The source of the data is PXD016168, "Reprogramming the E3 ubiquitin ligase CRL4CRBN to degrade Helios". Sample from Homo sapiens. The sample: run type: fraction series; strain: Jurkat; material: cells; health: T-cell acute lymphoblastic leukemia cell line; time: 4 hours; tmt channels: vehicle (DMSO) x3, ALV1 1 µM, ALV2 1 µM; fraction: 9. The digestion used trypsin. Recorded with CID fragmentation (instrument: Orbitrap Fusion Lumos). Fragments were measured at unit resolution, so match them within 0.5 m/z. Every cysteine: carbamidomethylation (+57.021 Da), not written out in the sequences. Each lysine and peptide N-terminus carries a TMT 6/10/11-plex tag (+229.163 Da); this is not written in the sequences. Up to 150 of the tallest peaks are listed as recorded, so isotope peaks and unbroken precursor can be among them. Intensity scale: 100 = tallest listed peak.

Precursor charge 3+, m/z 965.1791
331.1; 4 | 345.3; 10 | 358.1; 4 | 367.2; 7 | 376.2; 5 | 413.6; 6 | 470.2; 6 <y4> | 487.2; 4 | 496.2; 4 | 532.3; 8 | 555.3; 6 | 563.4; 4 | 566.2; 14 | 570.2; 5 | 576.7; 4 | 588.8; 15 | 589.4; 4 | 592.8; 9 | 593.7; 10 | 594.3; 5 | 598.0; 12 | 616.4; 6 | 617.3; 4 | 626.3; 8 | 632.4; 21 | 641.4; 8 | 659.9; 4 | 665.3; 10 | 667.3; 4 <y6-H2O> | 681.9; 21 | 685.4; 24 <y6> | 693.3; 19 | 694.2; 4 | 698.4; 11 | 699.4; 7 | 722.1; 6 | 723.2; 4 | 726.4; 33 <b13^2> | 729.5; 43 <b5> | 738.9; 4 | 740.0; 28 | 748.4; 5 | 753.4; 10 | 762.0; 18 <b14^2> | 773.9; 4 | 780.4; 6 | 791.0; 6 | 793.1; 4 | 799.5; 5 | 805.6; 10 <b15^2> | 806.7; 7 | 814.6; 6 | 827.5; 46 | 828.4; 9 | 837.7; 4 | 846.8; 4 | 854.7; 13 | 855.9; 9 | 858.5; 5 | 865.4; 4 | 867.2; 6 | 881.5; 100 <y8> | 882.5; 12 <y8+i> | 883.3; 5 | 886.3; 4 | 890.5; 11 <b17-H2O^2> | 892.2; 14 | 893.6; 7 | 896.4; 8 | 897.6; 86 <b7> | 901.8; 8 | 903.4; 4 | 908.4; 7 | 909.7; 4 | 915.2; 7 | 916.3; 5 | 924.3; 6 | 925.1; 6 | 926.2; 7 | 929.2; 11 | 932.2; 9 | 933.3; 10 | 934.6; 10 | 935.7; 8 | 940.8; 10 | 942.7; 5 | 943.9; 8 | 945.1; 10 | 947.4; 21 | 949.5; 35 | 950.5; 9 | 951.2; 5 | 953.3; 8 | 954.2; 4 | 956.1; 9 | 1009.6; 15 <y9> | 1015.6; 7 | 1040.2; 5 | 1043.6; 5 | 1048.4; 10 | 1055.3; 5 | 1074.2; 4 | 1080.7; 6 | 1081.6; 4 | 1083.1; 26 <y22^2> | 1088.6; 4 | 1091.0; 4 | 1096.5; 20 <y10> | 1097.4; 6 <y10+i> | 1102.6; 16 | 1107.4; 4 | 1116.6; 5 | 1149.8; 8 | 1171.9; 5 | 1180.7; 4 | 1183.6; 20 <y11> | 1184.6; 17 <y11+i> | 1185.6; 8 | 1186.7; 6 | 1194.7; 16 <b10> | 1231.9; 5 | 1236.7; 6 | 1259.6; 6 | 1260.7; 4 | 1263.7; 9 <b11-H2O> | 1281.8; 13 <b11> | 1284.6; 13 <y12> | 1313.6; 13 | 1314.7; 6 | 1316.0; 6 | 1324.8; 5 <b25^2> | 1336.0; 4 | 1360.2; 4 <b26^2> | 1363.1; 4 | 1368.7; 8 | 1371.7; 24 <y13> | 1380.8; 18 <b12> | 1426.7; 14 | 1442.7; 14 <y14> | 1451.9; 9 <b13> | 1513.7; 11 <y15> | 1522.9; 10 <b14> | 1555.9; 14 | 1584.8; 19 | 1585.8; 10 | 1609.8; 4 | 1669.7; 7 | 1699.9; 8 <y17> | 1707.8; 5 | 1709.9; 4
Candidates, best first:
* TLLGDPAPSLSVAASTSSQPVSQSHAR - high, 99%
Precursor mass error: +0.4 ppm | Share of listed intensity explained: 38% | Cleavages seen: 16 of 26 | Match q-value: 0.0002 | Observed mass: 2892.515 Da | Order not fixed by the main ion series: T1-D5, P6-A7, P8-L10, P20-V21, S22-Q23, S24-H25